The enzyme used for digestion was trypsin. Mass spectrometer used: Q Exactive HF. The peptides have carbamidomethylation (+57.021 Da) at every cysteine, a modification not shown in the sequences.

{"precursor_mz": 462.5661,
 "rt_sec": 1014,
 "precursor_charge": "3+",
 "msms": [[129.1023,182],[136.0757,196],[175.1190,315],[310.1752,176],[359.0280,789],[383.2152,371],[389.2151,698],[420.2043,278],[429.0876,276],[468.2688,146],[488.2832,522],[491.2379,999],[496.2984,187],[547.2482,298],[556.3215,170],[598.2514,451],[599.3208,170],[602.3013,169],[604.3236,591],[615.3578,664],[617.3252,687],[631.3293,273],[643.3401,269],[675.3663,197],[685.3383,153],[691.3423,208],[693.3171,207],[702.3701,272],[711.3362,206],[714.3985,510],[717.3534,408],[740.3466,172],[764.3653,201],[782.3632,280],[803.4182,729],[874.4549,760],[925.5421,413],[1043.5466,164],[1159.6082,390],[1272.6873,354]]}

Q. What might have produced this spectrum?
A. ETHETIAIAMNR
Confidence: almost certain, 99%

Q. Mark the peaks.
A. 175.1190 = y1, 420.2043 = y3, 491.2379 = y4, 598.2514 = b5, 604.3236 = y5, 675.3663 = y6, 693.3171 = b6-H2O, 711.3362 = b6, 764.3653 = b7-H2O, 782.3632 = b7

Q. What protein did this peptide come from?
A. glutamate synthase (ferredoxin) (CHLRE_12g514050v5, A0A2K3D3L7), residues 990 to 1001.